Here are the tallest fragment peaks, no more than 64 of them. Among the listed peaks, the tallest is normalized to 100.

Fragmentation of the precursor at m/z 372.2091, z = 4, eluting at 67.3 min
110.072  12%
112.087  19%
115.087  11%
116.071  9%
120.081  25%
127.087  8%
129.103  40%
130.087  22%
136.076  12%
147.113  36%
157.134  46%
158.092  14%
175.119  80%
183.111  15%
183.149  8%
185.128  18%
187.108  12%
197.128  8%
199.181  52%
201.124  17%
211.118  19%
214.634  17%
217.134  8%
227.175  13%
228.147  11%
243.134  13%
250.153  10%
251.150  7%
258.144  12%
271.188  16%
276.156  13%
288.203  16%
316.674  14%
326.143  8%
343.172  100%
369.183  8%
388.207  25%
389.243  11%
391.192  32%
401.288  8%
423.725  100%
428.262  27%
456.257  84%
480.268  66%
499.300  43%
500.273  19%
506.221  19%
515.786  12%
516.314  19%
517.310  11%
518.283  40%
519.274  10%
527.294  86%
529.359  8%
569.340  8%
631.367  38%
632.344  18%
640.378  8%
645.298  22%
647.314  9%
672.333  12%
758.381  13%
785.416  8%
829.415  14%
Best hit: ARDLALAIRDSER
Match confidence: confident, 99%
Competing matches: -
Modified residues: none
Bond coverage: 9 of 12
Source protein: Macrophage-capping protein (CAPG, P40121)
Position in protein: 190-202
Neutral mass: 1484.807 Da
Peak labels: 343.172 b3 | 423.725 y7 2+ | 527.294 b5 | 456.257 b4 | 175.119 y1 | 480.268 y8 2+ | 157.134 internal-LA-CO | 499.300 a5 | 391.192 y3 | 428.262 a4 | 388.207 y6 2+ | 645.298 y5-NH3 | 112.087 R-NH3 immonium | 506.221 y4 | 211.118 b2-NH3 | 185.128 internal-LA | 158.092 y1-NH3 | 829.415 y7-NH3 | 758.381 y6-NH3 | 515.786 y9 2+ | 228.147 b2 | 640.378 b6 | 326.143 b3-NH3

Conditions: Species: Homo sapiens. Conditions of this sample: material: cell line; strain: HEYA8. enzyme=trypsin. The spectra were recorded with HCD fragmentation.